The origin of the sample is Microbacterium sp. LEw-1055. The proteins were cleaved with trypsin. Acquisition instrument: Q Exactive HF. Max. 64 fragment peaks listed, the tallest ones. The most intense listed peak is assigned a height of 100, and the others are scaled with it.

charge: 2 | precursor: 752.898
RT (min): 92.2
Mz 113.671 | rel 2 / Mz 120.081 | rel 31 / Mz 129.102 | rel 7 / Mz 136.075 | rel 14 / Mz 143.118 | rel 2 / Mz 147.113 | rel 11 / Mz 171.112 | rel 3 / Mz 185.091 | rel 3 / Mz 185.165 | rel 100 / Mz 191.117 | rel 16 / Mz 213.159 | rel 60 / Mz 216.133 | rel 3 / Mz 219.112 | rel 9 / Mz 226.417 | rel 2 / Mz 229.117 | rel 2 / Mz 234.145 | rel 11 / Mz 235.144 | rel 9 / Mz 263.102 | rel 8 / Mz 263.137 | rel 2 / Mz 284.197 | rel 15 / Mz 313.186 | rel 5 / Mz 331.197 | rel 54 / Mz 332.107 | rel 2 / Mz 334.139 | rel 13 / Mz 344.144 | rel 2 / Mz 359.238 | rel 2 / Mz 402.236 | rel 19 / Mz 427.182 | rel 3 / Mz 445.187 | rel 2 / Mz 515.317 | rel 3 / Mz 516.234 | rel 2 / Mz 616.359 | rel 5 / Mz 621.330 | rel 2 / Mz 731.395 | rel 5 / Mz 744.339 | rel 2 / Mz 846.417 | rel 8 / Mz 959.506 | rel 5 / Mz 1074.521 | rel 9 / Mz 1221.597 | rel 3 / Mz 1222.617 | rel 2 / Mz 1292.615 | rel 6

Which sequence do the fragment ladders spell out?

The neutral mass of the precursor (m/z 752.898, 2+) is 1503.781 Da.

y ions read from the C-terminal end; the starting point is water plus a proton (19.018):
y1 147.113: +128.095 = K
y2 234.145: +87.032 = S
y3 331.197: +97.052 = P
y4 402.236: +71.039 = A
y5 515.317: +113.081 = L/I
y6 616.359: +101.042 = T
y7 731.395: +115.036 = D
y8 846.417: +115.022 = D
y9 959.506: +113.089 = L/I
y10 1074.521: +115.015 = D
y11 1221.597: +147.076 = F
y12 1292.615: +71.018 = A
From the last y ion to the intact peptide (MH+): 212.17 = an unassigned stretch

b series, reading in from the N-terminus, initial value a proton (1.007):
b2 213.159: +212.152 = a gap consistent with L/I + V
b3 284.197: +71.038 = A

Putting the steps together: [212.152]AFDLDDTLAPSK. This is not a full sequence. Mass does not tell L from I, so L stands for either.

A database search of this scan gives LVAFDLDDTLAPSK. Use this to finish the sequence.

Gap 212.152 -> LV (212.152)
Its calculated mass is 1503.782 Da, and the precursor gives 1503.781.

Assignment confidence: 99%
Annotated peaks: a2 185.165, b2 213.159, y3 331.197, imm(F) 120.081, y4 402.236, internal AF-CO 191.117, b3 284.197, internal AFD 334.139, y1 147.113, y2 234.145, y10 1074.521, internal AF 219.112, internal FD 263.102, y8 846.417, y1-H2O 129.102, y12 1292.615, y3-H2O 313.186, y7 731.395, y6 616.359, y9 959.506, internal PS 185.091, y11 1221.597, internal VA 171.112, y5 515.317, y2-H2O 216.133, internal DDT 332.107, internal DLD 344.144, internal DL 229.117, internal VA-CO 143.118